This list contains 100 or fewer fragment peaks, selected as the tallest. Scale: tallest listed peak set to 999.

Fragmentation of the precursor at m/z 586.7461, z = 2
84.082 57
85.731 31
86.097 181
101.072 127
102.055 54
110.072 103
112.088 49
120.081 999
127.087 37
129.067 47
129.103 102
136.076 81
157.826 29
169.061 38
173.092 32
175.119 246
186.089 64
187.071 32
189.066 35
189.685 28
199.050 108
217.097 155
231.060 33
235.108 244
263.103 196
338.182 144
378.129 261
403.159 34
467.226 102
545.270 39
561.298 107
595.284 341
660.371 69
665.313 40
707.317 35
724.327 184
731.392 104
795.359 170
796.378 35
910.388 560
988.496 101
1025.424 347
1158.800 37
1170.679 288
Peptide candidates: {"FDDAEQEYR": "firm"}
Elemental formula: C50H69N13O20
Share of listed intensity explained: 68%
Cleavages seen: 8 of 8
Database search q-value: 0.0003
Measured neutral mass: 1171.478 Da
Residues the ladder does not order: none
Ion assignments: immonium Q 101.072, immonium E 102.055, immonium R-17 112.088, immonium F 120.081, immonium Y 136.076, y1 175.119, int. DA 187.071, int. DD 231.060, a2 235.108, b2 263.103, y2 338.182, b3 378.129, y3 467.226, y4 595.284, y5 724.327, y6 795.359, y7 910.388, y8 1025.424

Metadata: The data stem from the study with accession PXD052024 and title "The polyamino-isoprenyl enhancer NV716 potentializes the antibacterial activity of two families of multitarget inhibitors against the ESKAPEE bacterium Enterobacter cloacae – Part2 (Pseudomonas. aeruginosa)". Derived from Pseudomonas aeruginosa BWHPSA046. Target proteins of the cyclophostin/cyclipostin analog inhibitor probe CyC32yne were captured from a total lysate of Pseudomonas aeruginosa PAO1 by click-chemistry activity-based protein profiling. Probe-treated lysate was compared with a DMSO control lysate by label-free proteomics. Sample details: strain: PAO1; material: total cell lysate; extract: streptavidin enrichment of desthiobiotin-clicked proteins. Peptides were generated by digestion with trypsin. The instrument was Q Exactive Plus. Fragments with a clear isotope pattern were recalculated as singly charged ions.